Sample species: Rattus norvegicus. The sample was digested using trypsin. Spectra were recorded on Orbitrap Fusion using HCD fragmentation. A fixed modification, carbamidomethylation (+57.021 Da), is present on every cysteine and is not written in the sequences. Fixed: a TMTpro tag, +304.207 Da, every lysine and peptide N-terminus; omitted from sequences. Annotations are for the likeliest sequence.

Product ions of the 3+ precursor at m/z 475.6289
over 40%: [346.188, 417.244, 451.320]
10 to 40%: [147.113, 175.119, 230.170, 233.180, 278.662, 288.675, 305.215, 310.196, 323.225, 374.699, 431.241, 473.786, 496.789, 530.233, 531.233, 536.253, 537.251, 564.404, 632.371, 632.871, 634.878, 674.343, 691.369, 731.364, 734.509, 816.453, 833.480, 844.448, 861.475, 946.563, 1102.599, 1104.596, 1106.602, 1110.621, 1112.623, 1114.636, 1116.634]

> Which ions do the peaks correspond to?
451.320 y1, 564.404 y2, 734.509 y4, 288.675 b2(2+), 691.369 b3, 346.188 b3(2+), 374.699 b4(2+), 861.475 b5, 431.241 b5(2+), 674.343 b3-NH3, 731.364 b4-NH3, 844.448 b5-NH3, 833.480 a5, 305.215 intact tag

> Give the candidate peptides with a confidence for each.
RDDGIIK
Match confidence: 98%
Also possible: none close

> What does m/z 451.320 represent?
m/z 451.320: y1, the last residue (K), charge 1+.

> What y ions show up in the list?
y1, y2 and y4.

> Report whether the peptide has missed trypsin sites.
Yes, 1: after R1.

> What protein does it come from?
Lipid droplet-associated hydrolase (Ldah, Q5HZX7), residues 251 to 257 (not unique: other genes encoding it, 1).